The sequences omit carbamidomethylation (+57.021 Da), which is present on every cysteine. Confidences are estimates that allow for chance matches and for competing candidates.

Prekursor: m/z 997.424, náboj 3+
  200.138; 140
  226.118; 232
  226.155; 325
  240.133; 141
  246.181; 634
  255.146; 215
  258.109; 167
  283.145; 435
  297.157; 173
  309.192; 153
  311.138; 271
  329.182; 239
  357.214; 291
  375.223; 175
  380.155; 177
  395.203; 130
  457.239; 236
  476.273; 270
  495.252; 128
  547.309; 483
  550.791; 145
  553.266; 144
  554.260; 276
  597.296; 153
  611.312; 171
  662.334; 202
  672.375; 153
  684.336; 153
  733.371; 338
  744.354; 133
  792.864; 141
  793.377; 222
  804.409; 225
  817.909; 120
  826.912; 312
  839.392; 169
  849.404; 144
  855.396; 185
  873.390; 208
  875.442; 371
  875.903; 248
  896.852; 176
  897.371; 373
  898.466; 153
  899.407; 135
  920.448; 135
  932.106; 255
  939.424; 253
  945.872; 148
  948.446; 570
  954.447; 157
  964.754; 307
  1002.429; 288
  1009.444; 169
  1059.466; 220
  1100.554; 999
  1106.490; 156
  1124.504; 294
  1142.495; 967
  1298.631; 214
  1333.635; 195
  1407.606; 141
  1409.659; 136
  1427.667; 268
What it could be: {"KAEGAGTEEEGT(ph)PKES(ph)EPQAAADATEVK": "confident"}
Modifications: phosphorylation on T12 and phosphorylation on S16; Molecular formula: C116H190N32O56P2; Calculated mass: 2989.2479 Da; Intensity explained: 62%; Taxon: Mus musculus; Measured neutral mass: 2989.250 Da; Residues whose order the peaks leave open: K1-A2, G4-A5, G6-E8, P13-E17, P18-Q19, V27-K28
Peak identities:
  200.138; 140 "b_2"
  226.118; 232 "internal-PQ"
  226.155; 325 "internal-PK"
  240.133; 141 "unknown"
  246.181; 634 "y_2"
  255.146; 215 "unknown"
  258.109; 167 "internal-AEG"
  283.145; 435 "unknown"
  297.157; 173 "internal-PQA"
  309.192; 153 "unknown"
  311.138; 271 "unknown"
  329.182; 239 "b_3"
  357.214; 291 "y_3-H2O"
  375.223; 175 "y_3"
  380.155; 177 "unknown"
  395.203; 130 "unknown"
  457.239; 236 "b_5"
  476.273; 270 "y_4"
  495.252; 128 "unknown"
  547.309; 483 "y_5"
  550.791; 145 "y_11²⁺"
  553.266; 144 "unknown"
  554.260; 276 "internal-PQAAAD"
  597.296; 153 "b_7-H2O"
  611.312; 171 "unknown"
  662.334; 202 "y_6"
  672.375; 153 "unknown"
  684.336; 153 "b_14-H3PO4²⁺"
  733.371; 338 "y_7"
  744.354; 133 "b_8"
  792.864; 141 "unknown"
  793.377; 222 "unknown"
  804.409; 225 "y_8"
  817.909; 120 "unknown"
  826.912; 312 "y_16-H3PO4²⁺"
  839.392; 169 "unknown"
  849.404; 144 "unknown"
  855.396; 185 "b_9-H2O"
  873.390; 208 "b_9"
  875.442; 371 "y_9"
  875.903; 248 "y_16²⁺"
  896.852; 176 "b_17-H3PO4²⁺"
  897.371; 373 "unknown"
  898.466; 153 "unknown"
  899.407; 135 "unknown"
  920.448; 135 "unknown"
  932.106; 255 "unknown"
  939.424; 253 "unknown"
  945.872; 148 "b_17²⁺"
  948.446; 570 "unknown"
  954.447; 157 "unknown"
  964.754; 307 "precursor-H3PO4³⁺"
  1002.429; 288 "b_10"
  1009.444; 169 "unknown"
  1059.466; 220 "b_11"
  1100.554; 999 "y_11"
  1106.490; 156 "unknown"
  1124.504; 294 "unknown"
  1142.495; 967 "b_12-H3PO4"
  1298.631; 214 "y_13-H3PO4"
  1333.635; 195 "unknown"
  1407.606; 141 "unknown"
  1409.659; 136 "unknown"
  1427.667; 268 "y_14-H3PO4"

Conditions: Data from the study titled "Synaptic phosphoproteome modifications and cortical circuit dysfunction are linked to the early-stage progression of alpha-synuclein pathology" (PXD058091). The sample derives from Mus musculus. The sample: strain: C57; material: sensorimotor cortex homogenate; treatment: alpha-synuclein preformed fibrils; time: 3 months post-injection; extract: phosphopeptide enrichment (PolyMAC). The digest was prepared with trypsin. Instrument: Orbitrap Fusion Lumos; fragmentation: HCD.